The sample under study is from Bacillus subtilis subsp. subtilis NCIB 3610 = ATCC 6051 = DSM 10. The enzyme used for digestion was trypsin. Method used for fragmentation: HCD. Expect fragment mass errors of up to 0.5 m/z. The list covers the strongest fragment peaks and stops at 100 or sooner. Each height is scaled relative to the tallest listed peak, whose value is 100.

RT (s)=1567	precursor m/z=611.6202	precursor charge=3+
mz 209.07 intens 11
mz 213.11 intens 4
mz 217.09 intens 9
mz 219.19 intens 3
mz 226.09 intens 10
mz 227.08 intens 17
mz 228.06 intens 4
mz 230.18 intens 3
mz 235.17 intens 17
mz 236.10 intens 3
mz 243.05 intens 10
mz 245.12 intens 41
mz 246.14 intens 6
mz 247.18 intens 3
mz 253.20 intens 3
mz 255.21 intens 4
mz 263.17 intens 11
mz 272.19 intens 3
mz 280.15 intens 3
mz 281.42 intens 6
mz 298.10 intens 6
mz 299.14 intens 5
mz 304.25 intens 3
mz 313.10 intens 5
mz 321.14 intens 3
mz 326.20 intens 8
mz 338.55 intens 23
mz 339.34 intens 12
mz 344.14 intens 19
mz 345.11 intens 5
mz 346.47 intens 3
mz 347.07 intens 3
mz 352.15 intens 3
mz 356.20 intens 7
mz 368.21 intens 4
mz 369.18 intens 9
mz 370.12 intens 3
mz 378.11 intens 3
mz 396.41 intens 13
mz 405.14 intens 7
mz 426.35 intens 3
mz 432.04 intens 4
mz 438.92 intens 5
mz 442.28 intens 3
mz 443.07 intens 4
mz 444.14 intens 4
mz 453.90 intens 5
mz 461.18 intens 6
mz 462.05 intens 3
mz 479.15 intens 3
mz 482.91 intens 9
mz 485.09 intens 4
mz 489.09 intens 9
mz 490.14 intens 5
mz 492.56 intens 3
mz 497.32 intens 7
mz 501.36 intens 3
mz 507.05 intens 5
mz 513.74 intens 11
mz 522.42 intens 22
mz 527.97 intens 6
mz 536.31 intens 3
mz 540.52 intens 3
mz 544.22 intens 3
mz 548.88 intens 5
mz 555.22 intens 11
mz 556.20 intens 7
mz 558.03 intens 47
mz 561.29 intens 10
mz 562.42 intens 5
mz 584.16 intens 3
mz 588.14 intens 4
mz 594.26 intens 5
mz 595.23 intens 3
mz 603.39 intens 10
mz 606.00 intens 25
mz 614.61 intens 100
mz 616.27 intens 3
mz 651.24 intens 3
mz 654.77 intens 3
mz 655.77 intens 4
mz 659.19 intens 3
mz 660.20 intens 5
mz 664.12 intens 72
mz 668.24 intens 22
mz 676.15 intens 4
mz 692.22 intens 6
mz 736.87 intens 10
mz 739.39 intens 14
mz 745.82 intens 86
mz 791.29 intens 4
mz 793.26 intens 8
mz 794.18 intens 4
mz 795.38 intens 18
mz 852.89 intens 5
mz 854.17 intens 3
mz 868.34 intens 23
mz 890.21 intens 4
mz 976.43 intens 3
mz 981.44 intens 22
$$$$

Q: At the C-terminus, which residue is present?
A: The residue is arginine (R).

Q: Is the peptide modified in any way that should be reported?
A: No, nothing to report.

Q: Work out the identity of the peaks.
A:
- y2 +ER, 304.25
- y3 +T, 405.14
- y4 +R, 561.29
- y6 +DD, 791.29
- y8²⁺ +HD, 522.42
- y9²⁺ +A, 558.03
- y10²⁺ +L, 614.61
- y11²⁺ +V, 664.12
- y12²⁺ +Y, 745.82
- y13²⁺ +V, 795.38
- b2 +ED, 245.12
- b3 +V, 344.14
- b2-H2O, 227.08
- b3-H2O, 326.20
- b4-H2O, 489.09
- a2, 217.09
- y4 M+1, 562.42

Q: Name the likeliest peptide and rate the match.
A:
1) EDVYVLAHDDDRTER (near certain, 99%)

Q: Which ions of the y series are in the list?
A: y2, y3, y4, y6, y8, y9, y10, y11, y12 and y13.

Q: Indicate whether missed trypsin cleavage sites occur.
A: 1 left uncut: after R12.

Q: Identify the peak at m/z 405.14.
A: m/z 405.14 is y3: the last 3 residues (TER), charge 1+.